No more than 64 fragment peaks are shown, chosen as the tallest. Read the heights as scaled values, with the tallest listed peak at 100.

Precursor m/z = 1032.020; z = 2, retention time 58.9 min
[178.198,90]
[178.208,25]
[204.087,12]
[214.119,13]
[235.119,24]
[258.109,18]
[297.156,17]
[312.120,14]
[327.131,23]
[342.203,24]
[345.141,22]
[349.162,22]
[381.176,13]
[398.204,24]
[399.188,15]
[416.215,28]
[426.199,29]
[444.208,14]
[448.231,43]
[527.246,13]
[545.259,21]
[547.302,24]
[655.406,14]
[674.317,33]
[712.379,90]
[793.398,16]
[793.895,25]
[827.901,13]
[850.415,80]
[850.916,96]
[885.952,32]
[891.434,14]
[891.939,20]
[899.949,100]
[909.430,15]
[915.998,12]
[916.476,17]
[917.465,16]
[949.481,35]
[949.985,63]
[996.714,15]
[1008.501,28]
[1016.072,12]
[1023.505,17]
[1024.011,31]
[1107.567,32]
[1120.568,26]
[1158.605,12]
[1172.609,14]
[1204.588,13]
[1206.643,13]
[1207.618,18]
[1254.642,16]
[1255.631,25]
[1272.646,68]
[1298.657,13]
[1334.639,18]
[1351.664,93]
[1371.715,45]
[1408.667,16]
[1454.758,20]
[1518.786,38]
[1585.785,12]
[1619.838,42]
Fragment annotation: 712.379: y6 | 916.476: y8 | 1158.605: y10 | 1272.646: y11 | 1371.715: y12 | 1518.786: y13 | 1619.838: y14 | 258.109: b3 | 345.141: b4 | 444.208: b5 | 545.259: b6 | 1204.588: b12 | 1351.664: b13 | 1585.785: b15 | 793.398: b15++ | 850.415: b16++ | 899.949: b17++ | 949.481: b18++ | 1255.631: y11-NH3 | 327.131: b4-H2O | 426.199: b5-H2O | 527.246: b6-H2O | 674.317: b7-H2O | 1334.639: b13-NH3 | 891.434: b17-NH3++ | 416.215: a5 | 1023.505: precursor-NH3++ | 214.119: internal-VN | 235.119: internal-PH | 349.162: internal-PHN | 448.231: internal-PHNV | 547.302: internal-PHNVV | 793.895: b15++ M+1 | 850.916: b16++ M+1 | 891.939: b17-NH3++ M+1 | 949.985: b18++ M+1 | 1024.011: precursor-NH3++ M+1
Top candidate: AGESVTFVNNKGFPHNVVF (99%)
Explained intensity: 70%
From protein: Plastocyanin, chloroplastic (PETE, Q9SXW9)
Organism: Physcomitrium patens
Order taken from the database: A1-E3, N10-K11, P14-H15

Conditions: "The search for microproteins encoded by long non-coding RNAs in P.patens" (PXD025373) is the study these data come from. The sample was taken from Physcomitrium patens. Peptidomic mass spectrometry of the moss Physcomitrella patens was used to validate translation of small open reading frames predicted in long non-coding RNAs. Sample conditions: material: gametophore; extract: endogenous peptides. The peptides were measured without protease digestion. The fragmentation method was HCD, and the measurements were made on Q Exactive HF.